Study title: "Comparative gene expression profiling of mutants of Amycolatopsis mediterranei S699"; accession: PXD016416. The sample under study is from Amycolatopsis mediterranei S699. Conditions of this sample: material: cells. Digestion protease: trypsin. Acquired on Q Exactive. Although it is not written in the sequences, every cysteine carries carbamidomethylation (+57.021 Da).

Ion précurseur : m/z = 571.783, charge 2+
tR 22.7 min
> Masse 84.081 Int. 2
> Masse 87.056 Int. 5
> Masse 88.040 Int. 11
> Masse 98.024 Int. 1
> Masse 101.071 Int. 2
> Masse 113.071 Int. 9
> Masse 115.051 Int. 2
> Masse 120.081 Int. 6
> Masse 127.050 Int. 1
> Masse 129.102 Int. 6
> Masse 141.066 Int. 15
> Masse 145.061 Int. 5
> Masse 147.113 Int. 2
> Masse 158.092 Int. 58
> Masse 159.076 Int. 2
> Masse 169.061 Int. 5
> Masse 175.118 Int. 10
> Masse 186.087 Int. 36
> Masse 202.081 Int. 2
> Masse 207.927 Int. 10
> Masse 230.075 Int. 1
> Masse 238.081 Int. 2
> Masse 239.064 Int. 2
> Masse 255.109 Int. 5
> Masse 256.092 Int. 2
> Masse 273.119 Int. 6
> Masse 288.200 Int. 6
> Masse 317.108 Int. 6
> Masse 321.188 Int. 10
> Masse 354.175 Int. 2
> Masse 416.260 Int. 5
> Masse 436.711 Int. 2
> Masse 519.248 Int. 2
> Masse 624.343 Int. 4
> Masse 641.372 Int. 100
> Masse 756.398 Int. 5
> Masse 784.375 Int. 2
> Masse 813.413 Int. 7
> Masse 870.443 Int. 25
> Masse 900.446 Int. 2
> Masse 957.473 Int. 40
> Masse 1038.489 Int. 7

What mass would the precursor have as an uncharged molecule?
1141.551 Da, i.e. (m/z − 1.00728) × 2.

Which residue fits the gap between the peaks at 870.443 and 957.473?
The spacing comes out at 87.030. That corresponds to serine (S), residue mass 87.032.

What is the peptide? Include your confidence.
NASGGDPQQIR (confidence 0.99)

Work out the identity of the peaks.
a1+ 87.056; immonium D 88.040; immonium Q 101.071; internal GG 115.051; internal SG-H2O 127.050; internal AS-H2O 141.066; internal SG 145.061; a2+ 158.092; internal AS 159.076; b2-NH3+ 169.061; y1+ 175.118; b2+ 186.087; internal SGG 202.081; internal GGD 230.075; b3-H2O+ 255.109; b3-NH3+ 256.092; b3+ 273.119; y2+ 288.200; internal SGGD 317.108; y5++ 321.188; internal PQQ 354.175; y3+ 416.260; y5-NH3+ 624.343; y5+ 641.372; y6+ 756.398; y7+ 813.413; y8+ 870.443; y9+ 957.473

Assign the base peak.
Assignment for m/z 641.372: y5+, i.e. the last 5 residues (PQQIR), charge 1+.

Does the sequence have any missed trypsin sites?
None.

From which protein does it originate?
Alpha-1,2-mannosidase (RAM_08105, A0A9R0NT48), residues 985 to 995.